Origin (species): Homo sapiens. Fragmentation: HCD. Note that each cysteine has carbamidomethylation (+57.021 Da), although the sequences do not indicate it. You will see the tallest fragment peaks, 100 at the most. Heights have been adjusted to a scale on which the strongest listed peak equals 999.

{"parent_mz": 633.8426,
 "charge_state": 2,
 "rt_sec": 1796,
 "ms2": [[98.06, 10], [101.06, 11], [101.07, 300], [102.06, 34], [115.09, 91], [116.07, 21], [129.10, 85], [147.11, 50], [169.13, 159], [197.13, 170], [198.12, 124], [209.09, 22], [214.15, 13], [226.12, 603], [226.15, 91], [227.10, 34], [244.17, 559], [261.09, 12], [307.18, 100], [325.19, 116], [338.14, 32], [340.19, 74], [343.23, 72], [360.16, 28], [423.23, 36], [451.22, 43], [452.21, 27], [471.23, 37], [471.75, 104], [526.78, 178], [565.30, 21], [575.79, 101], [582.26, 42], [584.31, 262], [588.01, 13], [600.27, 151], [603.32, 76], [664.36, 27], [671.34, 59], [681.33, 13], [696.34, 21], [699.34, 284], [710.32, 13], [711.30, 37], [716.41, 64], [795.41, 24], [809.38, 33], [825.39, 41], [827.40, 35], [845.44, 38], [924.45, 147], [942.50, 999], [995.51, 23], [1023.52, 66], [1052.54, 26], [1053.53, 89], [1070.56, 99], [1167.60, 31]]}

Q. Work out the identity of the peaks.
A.
147.11,y1 +K
244.17,y2 +P
343.23,y3 +V
603.32,y5 +ME
716.41,y6 +I
845.44,y7 +E
423.23,y7++
942.50,y8 +P
471.75,y8++
1070.56,y9 +Q
584.31,y10++ +P
197.13,b2 +VP
325.19,b3 +Q
664.36,b6 +PEI
795.41,b7 +M
924.45,b8 +E
1023.52,b9 +V
129.10,y1-H2O
1052.54,y9-H2O
1053.53,y9-NH3
526.78,y9-H2O++
575.79,y10-NH3++
307.18,b3-H2O
169.13,a2
198.12,PQ-CO internal
209.09,PE-H2O internal
226.12,PQ internal
227.10,PE internal
261.09,ME internal
340.19,PEI internal
360.16,MEV internal
452.21,PQPE internal
471.23,PEIM internal
565.30,PQPEI internal
600.27,PEIME internal
696.34,PQPEIM internal
699.34,PEIMEV internal
101.07,immonium Q
102.06,immonium E

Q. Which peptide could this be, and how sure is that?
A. VPQPEIMEVPK
Reliability: very strong